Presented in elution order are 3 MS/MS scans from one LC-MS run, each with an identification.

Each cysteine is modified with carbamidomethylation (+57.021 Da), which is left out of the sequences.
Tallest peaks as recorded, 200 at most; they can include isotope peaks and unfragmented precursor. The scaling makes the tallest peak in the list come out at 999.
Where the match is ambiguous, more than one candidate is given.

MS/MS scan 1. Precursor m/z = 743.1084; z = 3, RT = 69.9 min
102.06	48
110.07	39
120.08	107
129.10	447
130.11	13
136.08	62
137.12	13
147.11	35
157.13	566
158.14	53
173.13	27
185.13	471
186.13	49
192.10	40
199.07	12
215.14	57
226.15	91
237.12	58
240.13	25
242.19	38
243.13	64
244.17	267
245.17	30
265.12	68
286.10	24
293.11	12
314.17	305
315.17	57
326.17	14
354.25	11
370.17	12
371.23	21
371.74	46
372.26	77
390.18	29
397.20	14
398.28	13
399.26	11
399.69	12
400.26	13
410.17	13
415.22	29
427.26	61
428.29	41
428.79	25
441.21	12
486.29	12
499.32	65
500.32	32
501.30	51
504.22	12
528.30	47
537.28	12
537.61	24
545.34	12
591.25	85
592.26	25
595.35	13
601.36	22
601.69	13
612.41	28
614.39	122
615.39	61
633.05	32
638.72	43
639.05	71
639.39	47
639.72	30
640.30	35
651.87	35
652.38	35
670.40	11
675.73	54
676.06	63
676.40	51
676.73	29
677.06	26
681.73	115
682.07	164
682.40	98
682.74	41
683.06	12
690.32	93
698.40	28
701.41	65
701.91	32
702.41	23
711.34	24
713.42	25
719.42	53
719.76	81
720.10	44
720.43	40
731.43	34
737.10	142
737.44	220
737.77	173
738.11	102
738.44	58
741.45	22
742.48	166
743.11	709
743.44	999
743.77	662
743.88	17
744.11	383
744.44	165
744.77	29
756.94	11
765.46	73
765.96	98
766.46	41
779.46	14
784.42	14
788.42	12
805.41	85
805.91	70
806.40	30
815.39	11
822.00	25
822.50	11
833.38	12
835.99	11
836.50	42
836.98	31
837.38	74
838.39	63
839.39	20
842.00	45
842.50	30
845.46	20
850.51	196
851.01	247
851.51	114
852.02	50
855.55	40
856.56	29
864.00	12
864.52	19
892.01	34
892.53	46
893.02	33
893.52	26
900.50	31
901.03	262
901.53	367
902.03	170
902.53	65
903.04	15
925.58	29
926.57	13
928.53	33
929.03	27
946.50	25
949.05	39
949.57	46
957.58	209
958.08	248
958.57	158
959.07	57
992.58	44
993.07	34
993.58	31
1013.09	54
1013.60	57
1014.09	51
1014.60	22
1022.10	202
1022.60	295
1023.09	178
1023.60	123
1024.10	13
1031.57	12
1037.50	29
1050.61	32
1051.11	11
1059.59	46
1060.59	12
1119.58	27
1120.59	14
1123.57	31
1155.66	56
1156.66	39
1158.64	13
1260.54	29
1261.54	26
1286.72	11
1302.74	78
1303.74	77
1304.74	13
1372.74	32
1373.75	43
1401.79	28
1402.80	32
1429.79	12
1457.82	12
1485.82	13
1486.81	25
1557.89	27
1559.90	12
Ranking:
- ALELTGLKVFGNEIKLEKPK | very high, 99%
Mods: none | Bonds covered: 17 of 19 | Protein match: Nucleolin (NCL, P19338) | Observed mass: 2226.303 Da | Residues whose order the peaks leave open: G11-E13
Peak identities: 147.11 (y1) | 244.17 (y2) | 372.26 (y3) | 501.30 (y4) | 614.39 (y5) | 371.74 (y6^2+) | 428.29 (y7^2+) | 1155.66 (y10) | 1302.74 (y11) | 651.87 (y11^2+) | 701.41 (y12^2+) | 765.46 (y13^2+) | 822.00 (y14^2+) | 850.51 (y15^2+) | 901.03 (y16^2+) | 957.58 (y17^2+) | 638.72 (y17^3+) | 1022.10 (y18^2+) | 681.73 (y18^3+) | 719.42 (y19^3+) | 185.13 (b2) | 314.17 (b3) | 427.26 (b4) | 528.30 (b5) | 698.40 (b7) | 925.58 (b9) | 1372.74 (b13) | 1485.82 (b14) | 864.00 (b16^2+) | 928.53 (b17^2+) | 992.58 (b18^2+) | 129.10 (y1-H2O) | 226.15 (y2-H2O) | 354.25 (y3-H2O) | 756.94 (y13-NH3^2+) | 842.00 (y15-NH3^2+) | 892.53 (y16-NH3^2+) | 1013.09 (y18-H2O^2+) | 157.13 (a2) | 399.26 (a4) | 737.10 (precursor-H2O^3+) | 737.44 (precursor-NH3^3+) | 743.11 (precursor^3+) | 215.14 (int LT) | 242.19 (int LK) | 243.13 (int LE) | 371.23 (int EIK) | 398.28 (int GLKV) | 400.26 (int TGLK) | 499.32 (int KLEK) | 102.06 (imm. E) | 120.08 (imm. F) | 130.11 (y1-H2O iso1) | 158.14 (a2 iso1) | 186.13 (b2 iso1) | 245.17 (y2 iso1) | 315.17 (b3 iso1) | 428.79 (y7^2+ iso1) | 615.39 (y5 iso1) | 639.05 (y17^3+ iso1) | 639.39 (y17^3+ iso2) | 639.72 (y17^3+ iso3) | 652.38 (y11^2+ iso1) | 682.07 (y18^3+ iso1) | 682.40 (y18^3+ iso2) | 682.74 (y18^3+ iso3) | 701.91 (y12^2+ iso1) | 702.41 (y12^2+ iso2) | 719.76 (y19^3+ iso1) | 720.10 (y19^3+ iso2) | 720.43 (y19^3+ iso3) | 737.77 (precursor-NH3^3+ iso1) | 738.11 (precursor-NH3^3+ iso2) | 738.44 (precursor-NH3^3+ iso3) | 743.44 (precursor^3+ iso1) | 743.77 (precursor^3+ iso2) | 744.11 (precursor^3+ iso3) | 765.96 (y13^2+ iso1) | 766.46 (y13^2+ iso2) | 822.50 (y14^2+ iso1) | 842.50 (y15-NH3^2+ iso1) | 851.01 (y15^2+ iso1) | 851.51 (y15^2+ iso2) | 852.02 (y15^2+ iso3) | 901.53 (y16^2+ iso1) | 902.03 (y16^2+ iso2) | 902.53 (y16^2+ iso3) | 926.57 (b9 iso1) | 929.03 (b17^2+ iso1) | 958.08 (y17^2+ iso1) | 958.57 (y17^2+ iso2) | 959.07 (y17^2+ iso3) | 1013.60 (y18-H2O^2+ iso1) | 1014.09 (y18-H2O^2+ iso2) | 1022.60 (y18^2+ iso1) | 1023.09 (y18^2+ iso2) | 1023.60 (y18^2+ iso3) | 1156.66 (y10 iso1) | 1303.74 (y11 iso1) | 1304.74 (y11 iso2)

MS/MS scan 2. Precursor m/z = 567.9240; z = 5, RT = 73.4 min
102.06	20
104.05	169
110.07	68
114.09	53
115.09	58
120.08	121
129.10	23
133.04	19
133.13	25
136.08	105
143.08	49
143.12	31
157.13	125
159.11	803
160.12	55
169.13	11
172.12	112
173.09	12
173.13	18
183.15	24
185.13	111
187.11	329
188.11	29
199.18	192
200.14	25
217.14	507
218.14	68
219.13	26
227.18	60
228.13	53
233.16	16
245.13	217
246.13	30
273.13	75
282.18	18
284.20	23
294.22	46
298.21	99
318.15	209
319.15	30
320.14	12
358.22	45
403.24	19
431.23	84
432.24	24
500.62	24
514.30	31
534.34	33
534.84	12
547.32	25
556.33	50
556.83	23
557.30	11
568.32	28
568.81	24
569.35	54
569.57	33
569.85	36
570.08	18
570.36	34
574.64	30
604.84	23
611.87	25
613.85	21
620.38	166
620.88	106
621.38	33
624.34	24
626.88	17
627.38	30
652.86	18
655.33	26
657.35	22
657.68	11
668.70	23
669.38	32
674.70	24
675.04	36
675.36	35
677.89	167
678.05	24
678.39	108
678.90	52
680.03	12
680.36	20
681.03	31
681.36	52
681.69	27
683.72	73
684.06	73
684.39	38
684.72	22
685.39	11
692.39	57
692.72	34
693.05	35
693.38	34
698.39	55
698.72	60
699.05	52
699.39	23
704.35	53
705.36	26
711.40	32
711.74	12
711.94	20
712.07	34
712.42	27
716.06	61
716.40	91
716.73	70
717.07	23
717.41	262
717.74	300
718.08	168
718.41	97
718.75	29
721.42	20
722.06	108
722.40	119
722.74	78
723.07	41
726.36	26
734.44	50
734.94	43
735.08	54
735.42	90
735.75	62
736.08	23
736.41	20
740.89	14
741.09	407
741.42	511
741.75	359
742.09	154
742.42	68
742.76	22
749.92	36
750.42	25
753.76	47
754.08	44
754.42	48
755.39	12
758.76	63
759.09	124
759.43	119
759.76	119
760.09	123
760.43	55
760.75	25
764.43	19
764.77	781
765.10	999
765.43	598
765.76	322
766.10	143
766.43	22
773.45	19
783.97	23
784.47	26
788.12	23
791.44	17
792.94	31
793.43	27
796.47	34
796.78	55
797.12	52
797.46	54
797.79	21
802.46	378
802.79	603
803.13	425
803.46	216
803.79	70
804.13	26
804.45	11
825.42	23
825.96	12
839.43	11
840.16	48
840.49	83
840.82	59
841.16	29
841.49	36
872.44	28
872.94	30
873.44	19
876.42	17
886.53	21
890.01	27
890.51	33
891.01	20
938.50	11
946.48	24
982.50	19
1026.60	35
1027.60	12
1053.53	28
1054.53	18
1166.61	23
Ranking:
- SVMIIAATNRPDVLDTALLRPGRLDK | very high, 99%
Mods: none | Bonds covered: 13 of 25 | Protein match: ATPase family gene 2 protein homolog B (AFG2B, Q9BVQ7) | Observed mass: 2834.584 Da | Residues whose order the peaks leave open: S1-V2, N9-R10, P11-D12, T16-A17, L18-K26
Peak identities: 534.34 (y9^2+) | 620.38 (y11^2+) | 677.89 (y12^2+) | 734.44 (y13^2+) | 783.97 (y14^2+) | 890.01 (y16^2+) | 683.72 (y18^3+) | 717.41 (y19^3+) | 741.09 (y20^3+) | 764.77 (y21^3+) | 802.46 (y22^3+) | 840.16 (y23^3+) | 187.11 (b2) | 318.15 (b3) | 431.23 (b4) | 129.10 (y1-H2O) | 514.30 (y4-NH3) | 611.87 (y11-NH3^2+) | 669.38 (y12-NH3^2+) | 159.11 (a2) | 403.24 (a4) | 115.09 (int AA-CO) | 143.08 (int AA) | 157.13 (int IA-CO) | 173.09 (int AT) | 185.13 (int IA) | 199.18 (int II-CO) | 217.14 (int MI-CO) | 227.18 (int II) | 245.13 (int MI) | 298.21 (int IIA) | 358.22 (int MII) | 104.05 (imm. M) | 160.12 (a2 iso1) | 188.11 (b2 iso1) | 218.14 (int MI-CO iso1) | 246.13 (int MI iso1) | 319.15 (b3 iso1) | 432.24 (b4 iso1) | 534.84 (y9^2+ iso1) | 620.88 (y11^2+ iso1) | 621.38 (y11^2+ iso2) | 678.39 (y12^2+ iso1) | 678.90 (y12^2+ iso2) | 684.06 (y18^3+ iso1) | 684.39 (y18^3+ iso2) | 684.72 (y18^3+ iso3) | 717.74 (y19^3+ iso1) | 718.08 (y19^3+ iso2) | 718.41 (y19^3+ iso3) | 734.94 (y13^2+ iso1) | 741.42 (y20^3+ iso1) | 741.75 (y20^3+ iso2) | 742.09 (y20^3+ iso3) | 765.10 (y21^3+ iso1) | 765.43 (y21^3+ iso2) | 765.76 (y21^3+ iso3) | 784.47 (y14^2+ iso1) | 802.79 (y22^3+ iso1) | 803.13 (y22^3+ iso2) | 803.46 (y22^3+ iso3) | 840.49 (y23^3+ iso1) | 840.82 (y23^3+ iso2) | 841.16 (y23^3+ iso3) | 890.51 (y16^2+ iso1) | 891.01 (y16^2+ iso2)

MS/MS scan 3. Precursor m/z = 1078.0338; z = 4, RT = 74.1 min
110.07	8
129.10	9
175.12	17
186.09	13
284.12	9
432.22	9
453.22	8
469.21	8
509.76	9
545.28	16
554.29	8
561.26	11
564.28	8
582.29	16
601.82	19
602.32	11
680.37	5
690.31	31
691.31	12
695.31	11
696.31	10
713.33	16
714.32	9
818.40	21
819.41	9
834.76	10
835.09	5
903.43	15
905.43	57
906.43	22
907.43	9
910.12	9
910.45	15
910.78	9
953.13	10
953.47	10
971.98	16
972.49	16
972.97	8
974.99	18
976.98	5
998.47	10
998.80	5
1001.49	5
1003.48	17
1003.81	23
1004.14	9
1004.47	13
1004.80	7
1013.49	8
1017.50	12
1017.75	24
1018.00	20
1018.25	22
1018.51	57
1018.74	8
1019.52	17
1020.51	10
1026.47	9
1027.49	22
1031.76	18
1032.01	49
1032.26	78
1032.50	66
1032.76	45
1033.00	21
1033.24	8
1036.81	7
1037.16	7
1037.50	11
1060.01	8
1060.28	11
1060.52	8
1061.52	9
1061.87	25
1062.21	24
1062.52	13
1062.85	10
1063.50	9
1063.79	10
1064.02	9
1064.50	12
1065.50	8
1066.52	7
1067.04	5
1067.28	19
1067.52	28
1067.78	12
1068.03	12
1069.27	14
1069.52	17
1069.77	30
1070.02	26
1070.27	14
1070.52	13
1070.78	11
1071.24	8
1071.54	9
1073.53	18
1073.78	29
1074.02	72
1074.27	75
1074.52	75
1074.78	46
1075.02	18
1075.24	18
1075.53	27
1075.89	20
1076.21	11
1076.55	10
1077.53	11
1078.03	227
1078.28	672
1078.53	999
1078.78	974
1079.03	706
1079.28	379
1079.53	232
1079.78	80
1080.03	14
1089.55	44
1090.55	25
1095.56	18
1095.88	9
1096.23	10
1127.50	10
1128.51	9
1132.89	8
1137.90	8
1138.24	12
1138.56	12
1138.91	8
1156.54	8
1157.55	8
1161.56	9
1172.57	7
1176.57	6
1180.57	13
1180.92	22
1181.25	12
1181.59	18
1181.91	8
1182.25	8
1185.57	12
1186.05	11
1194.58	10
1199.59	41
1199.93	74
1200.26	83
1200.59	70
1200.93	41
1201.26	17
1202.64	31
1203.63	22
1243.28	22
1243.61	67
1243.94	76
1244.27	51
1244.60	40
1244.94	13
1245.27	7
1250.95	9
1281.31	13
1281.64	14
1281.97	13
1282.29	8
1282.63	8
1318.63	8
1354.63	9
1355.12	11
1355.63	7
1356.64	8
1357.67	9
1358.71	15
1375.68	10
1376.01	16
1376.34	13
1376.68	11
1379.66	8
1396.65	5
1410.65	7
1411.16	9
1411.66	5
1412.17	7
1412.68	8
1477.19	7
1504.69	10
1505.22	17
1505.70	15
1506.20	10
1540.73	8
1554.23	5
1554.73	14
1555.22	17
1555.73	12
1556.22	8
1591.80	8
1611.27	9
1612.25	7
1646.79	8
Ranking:
- GQGPELMGGAQTPTKQPEEREAGEVELMGVLALSKEEQER | very high, 99%
Mods: none | Bonds covered: 23 of 39 | Protein match: Apolipoprotein B receptor (APOBR, Q0VD83) | Observed mass: 4308.106 Da | Residues whose order the peaks leave open: G1-Q2, P4-E5, G9-A10, P13-Q16, P17-E18, E19-L27, Q38-E39
Peak identities: 175.12 (y1) | 432.22 (y3) | 561.26 (y4) | 690.31 (y5) | 818.40 (y6) | 905.43 (y7) | 453.22 (y7^2+) | 1018.51 (y8) | 509.76 (y8^2+) | 1089.55 (y9) | 545.28 (y9^2+) | 1202.64 (y10) | 601.82 (y10^2+) | 1358.71 (y12) | 834.76 (y22^3+) | 910.12 (y24^3+) | 1591.80 (y28^2+) | 1061.52 (y28^3+) | 1137.90 (y30^3+) | 1180.57 (y32^3+) | 1199.59 (y33^3+) | 1243.28 (y34^3+) | 1017.50 (y37^4+) | 1031.76 (y38^4+) | 186.09 (b2) | 469.21 (b5) | 582.29 (b6) | 713.33 (b7) | 1026.47 (b11) | 1127.50 (b12) | 1410.65 (b27^2+) | 1504.69 (b29^2+) | 1003.48 (b29^3+) | 1554.23 (b30^2+) | 1001.49 (y8-NH3) | 971.98 (y17-NH3^2+) | 564.28 (b6-H2O) | 695.31 (b7-H2O) | 554.29 (a6) | 998.47 (a11) | 1073.53 (precursor-H2O^4+) | 1073.78 (precursor-NH3^4+) | 1078.03 (precursor^4+) | 284.12 (int GPE) | 691.31 (y5 iso1) | 714.32 (b7 iso1) | 819.41 (y6 iso1) | 906.43 (y7 iso1) | 907.43 (y7 iso2) | 910.45 (y24^3+ iso1) | 910.78 (y24^3+ iso2) | 972.49 (y17-NH3^2+ iso1) | 1003.81 (b29^3+ iso1) | 1004.14 (b29^3+ iso2) | 1004.47 (b29^3+ iso3) | 1017.75 (y37^4+ iso1) | 1018.00 (y37^4+ iso2) | 1018.25 (y37^4+ iso3) | 1019.52 (y8 iso1) | 1032.01 (y38^4+ iso1) | 1032.26 (y38^4+ iso2) | 1032.50 (y38^4+ iso3) | 1074.02 (precursor-NH3^4+ iso1) | 1074.27 (precursor-NH3^4+ iso2) | 1074.52 (precursor-NH3^4+ iso3) | 1078.28 (precursor^4+ iso1) | 1078.53 (precursor^4+ iso2) | 1078.78 (precursor^4+ iso3) | 1090.55 (y9 iso1) | 1128.51 (b12 iso1) | 1138.24 (y30^3+ iso1) | 1138.56 (y30^3+ iso2) | 1138.91 (y30^3+ iso3) | 1199.93 (y33^3+ iso1) | 1200.26 (y33^3+ iso2) | 1200.59 (y33^3+ iso3) | 1203.63 (y10 iso1) | 1243.61 (y34^3+ iso1) | 1243.94 (y34^3+ iso2) | 1244.27 (y34^3+ iso3) | 1411.16 (b27^2+ iso1) | 1411.66 (b27^2+ iso2) | 1412.17 (b27^2+ iso3) | 1554.73 (b30^2+ iso1) | 1555.22 (b30^2+ iso2) | 1555.73 (b30^2+ iso3)

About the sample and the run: The biological source of the sample is Homo sapiens. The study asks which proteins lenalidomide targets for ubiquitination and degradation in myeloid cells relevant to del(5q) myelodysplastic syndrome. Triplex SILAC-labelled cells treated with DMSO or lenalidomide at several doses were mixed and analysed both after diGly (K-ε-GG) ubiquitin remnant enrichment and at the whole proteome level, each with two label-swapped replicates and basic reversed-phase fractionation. The proteins underwent trypsin digestion. Fragment ions were generated by HCD.